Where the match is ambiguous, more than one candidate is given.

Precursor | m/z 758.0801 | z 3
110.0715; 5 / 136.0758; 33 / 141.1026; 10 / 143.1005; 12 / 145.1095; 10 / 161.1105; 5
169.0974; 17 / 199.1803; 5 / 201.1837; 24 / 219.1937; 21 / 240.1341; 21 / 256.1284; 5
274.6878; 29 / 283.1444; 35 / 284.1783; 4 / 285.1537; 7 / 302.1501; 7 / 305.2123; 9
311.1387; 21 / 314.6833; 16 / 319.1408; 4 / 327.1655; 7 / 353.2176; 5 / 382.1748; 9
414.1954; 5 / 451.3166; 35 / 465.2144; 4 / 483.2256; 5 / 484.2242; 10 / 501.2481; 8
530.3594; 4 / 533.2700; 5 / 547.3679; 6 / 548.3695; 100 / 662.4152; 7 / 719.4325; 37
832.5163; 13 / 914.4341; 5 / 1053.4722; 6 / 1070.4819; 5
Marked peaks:
- y1 +K[+304.2054], 451.3166
- y2 +P, 548.3695
- y2(2+), 274.6878
- y3 +N, 662.4152
- y4 +G, 719.4325
- y5 +I, 832.5163
- b2 +YF, 311.1387
- b3 +A, 382.1748
- b4 +T, 483.2256
- b8, 914.4341
- y2-H2O, 530.3594
- b4-H2O, 465.2144
- b10-H2O, 1070.4819
- a2, 283.1444
- int(PA-CO), 141.1026
- int(PA), 169.0974
- int(PAA), 240.1341
- int(SPA), 256.1284
- int(GNL), 285.1537
- int(FGN), 319.1408
- int(SPAA), 327.1655
- int(PAAI), 353.2176
- immonium Y, 136.0758
- intact tag, 305.2123
Leading candidate: YFATFGNLSSPAAIIGNPK[+304.2054] (confidence 0.99)
Chemical formula: C99[13C]7H162N25[15N]O29
Cleavages seen: 9 of 18
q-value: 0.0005
Protein: Beta globin (Q8JH87)
Protein positions: 41-59
Organism: Ctenopharyngodon idella
Order not fixed by the main ion series: Y1-F2, F5-L8, S9-I14

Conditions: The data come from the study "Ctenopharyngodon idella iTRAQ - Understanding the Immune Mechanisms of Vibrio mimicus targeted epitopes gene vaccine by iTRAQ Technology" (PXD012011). The sample material stems from Ctenopharyngodon idella. The digestion used trypsin. Measured on Q Exactive.